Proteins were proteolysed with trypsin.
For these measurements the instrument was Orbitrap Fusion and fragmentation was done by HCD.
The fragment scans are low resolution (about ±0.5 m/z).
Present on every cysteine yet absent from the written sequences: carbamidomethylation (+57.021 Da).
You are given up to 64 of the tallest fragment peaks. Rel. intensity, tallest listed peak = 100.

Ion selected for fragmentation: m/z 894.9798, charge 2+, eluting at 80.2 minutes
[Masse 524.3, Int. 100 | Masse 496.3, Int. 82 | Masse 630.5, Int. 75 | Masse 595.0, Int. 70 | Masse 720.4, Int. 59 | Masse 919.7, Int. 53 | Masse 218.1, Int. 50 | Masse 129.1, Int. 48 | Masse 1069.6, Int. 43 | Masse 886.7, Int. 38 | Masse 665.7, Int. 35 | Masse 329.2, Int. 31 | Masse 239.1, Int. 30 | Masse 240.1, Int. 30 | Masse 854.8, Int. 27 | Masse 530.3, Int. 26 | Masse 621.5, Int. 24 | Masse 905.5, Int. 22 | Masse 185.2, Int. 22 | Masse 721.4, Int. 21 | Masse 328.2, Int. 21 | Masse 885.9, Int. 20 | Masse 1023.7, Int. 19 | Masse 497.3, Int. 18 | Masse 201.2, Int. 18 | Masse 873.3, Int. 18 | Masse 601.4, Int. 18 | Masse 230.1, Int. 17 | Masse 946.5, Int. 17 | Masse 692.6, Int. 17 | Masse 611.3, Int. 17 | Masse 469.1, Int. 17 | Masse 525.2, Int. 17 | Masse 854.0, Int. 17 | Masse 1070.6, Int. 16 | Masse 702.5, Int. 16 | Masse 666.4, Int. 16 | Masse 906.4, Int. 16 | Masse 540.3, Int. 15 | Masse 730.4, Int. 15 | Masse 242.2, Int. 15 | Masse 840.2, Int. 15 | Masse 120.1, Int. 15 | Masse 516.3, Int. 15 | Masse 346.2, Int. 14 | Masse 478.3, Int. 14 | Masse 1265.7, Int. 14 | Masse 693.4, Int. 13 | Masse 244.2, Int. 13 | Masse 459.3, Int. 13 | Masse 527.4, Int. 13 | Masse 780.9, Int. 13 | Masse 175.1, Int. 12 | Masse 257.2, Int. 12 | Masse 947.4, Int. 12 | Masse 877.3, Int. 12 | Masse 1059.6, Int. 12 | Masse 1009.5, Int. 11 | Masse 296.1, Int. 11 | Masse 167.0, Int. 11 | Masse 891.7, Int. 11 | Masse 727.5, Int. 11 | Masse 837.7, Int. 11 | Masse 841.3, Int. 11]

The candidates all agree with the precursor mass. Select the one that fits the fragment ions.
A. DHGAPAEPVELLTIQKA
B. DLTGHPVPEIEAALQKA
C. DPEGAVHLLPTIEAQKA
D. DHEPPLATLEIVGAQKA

B
Ion types: b and y; matched: 6 for A, 18 for B, 4 for C and 3 for D.

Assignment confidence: 0.99
Ion assignments: 218.1 y2; 346.2 y3; 459.3 y4; 530.3 y5; 601.4 y6; 730.4 y7; 1069.6 y10; 1265.7 y12; 780.9 y15++; 837.7 y16++; 524.3 b5; 720.4 b7; 946.5 b9; 1059.6 b10; 595.0 b11++; 630.5 b12++; 328.2 y3-H2O; 329.2 y3-NH3; 496.3 a5; 201.2 a2 or y2-NH3; 885.9 precursor-H2O++; 525.2 b5 isotope; 721.4 b7 isotope; 947.4 b9 isotope; 1070.6 y10 isotope